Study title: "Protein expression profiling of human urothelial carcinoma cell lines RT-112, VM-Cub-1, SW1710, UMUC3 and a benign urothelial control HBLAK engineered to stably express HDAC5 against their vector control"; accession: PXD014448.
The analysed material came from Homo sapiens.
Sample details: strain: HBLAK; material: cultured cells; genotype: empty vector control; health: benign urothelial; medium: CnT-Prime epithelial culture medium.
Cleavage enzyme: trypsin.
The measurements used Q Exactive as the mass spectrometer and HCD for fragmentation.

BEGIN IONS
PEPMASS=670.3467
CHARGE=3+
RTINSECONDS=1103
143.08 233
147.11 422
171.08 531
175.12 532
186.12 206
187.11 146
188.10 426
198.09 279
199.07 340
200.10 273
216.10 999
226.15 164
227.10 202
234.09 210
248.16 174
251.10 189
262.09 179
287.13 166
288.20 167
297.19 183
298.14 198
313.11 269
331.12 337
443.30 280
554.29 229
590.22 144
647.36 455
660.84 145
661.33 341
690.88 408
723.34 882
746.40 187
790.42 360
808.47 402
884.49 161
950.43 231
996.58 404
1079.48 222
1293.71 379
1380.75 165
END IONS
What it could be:
* NTDVAQSPEAPKQEAPAKK [0.90]
Theoretical neutral mass: 2008.0225 Da | Error: -2.1 ppm | Explained intensity: 56% | Bond coverage: 8 of 18 | From protein: Ribosome-binding protein 1 (RRBP1, Q9P2E9) | Position in protein: 609-627 | Organism: Homo sapiens | Neutral mass: 2008.018 Da | Order not shown by the fragments: N1-T2, A5-Q6, P8-A10, P11-A15, P16-K18
Fragment annotation:
  147.11 y1 +K
  443.30 y4 +PAK
  996.58 y9
  1293.71 y12 +PEA
  647.36 y12^2
  1380.75 y13 +S
  690.88 y13^2
  790.42 y15^2 +AQ
  216.10 b2 +NT
  331.12 b3 +D
  746.40 y14-NH3^2
  198.09 b2-H2O
  199.07 b2-NH3
  313.11 b3-H2O
  188.10 a2
  200.10 int. AQ
  226.15 int. PK
  227.10 int. PE
  287.13 int. AQS
  297.19 int. APK
  298.14 int. PEA